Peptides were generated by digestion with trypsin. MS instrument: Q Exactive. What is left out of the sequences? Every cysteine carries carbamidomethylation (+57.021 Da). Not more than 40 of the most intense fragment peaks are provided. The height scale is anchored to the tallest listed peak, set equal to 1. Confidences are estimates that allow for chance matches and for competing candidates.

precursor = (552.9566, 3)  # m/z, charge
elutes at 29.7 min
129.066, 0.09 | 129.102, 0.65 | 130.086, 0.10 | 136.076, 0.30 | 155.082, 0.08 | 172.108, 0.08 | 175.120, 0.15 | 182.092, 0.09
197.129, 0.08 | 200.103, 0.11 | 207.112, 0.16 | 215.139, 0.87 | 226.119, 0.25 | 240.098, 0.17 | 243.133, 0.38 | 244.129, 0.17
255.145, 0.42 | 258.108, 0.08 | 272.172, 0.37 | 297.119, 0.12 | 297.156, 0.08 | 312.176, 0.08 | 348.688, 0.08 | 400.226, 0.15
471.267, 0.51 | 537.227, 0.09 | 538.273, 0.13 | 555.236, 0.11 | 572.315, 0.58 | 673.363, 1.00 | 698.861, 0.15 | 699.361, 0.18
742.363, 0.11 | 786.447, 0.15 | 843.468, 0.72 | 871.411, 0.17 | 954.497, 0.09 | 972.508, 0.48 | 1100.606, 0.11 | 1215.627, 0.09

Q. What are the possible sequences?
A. LEQADKEGITTAQPR
Confidence in the match: 0.99

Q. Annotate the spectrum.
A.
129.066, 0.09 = ? | 129.102, 0.65 = ? | 130.086, 0.10 = ? | 136.076, 0.30 = ? | 155.082, 0.08 = ? | 172.108, 0.08 = QA-CO internal | 175.120, 0.15 = y1 | 182.092, 0.09 = ?
197.129, 0.08 = ? | 200.103, 0.11 = QA internal | 207.112, 0.16 = ? | 215.139, 0.87 = a2 | 226.119, 0.25 = QP internal | 240.098, 0.17 = EQ-H2O internal | 243.133, 0.38 = b2 | 244.129, 0.17 = DK internal
255.145, 0.42 = y2-NH3 | 258.108, 0.08 = EQ internal | 272.172, 0.37 = y2 | 297.119, 0.12 = ? | 297.156, 0.08 = AQP internal | 312.176, 0.08 = ? | 348.688, 0.08 = ? | 400.226, 0.15 = y3
471.267, 0.51 = y4 | 537.227, 0.09 = ? | 538.273, 0.13 = ? | 555.236, 0.11 = ? | 572.315, 0.58 = y5 | 673.363, 1.00 = y6 | 698.861, 0.15 = y13-H2O(2+) | 699.361, 0.18 = y13-NH3(2+)
742.363, 0.11 = ? | 786.447, 0.15 = y7 | 843.468, 0.72 = y8 | 871.411, 0.17 = b8 | 954.497, 0.09 = y9-H2O | 972.508, 0.48 = y9 | 1100.606, 0.11 = y10 | 1215.627, 0.09 = y11

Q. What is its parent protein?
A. Glutamate mutase epsilon subunit (glmE, Q73KI2), residues 52 to 66.

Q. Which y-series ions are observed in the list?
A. y1, y2, y3, y4, y5, y6, y7, y8, y9, y10 and y11.

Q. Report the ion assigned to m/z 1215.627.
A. At m/z 1215.627: y11, corresponding to the last 11 residues (DKEGITTAQPR), charge 1+.

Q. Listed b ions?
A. b2 and b8.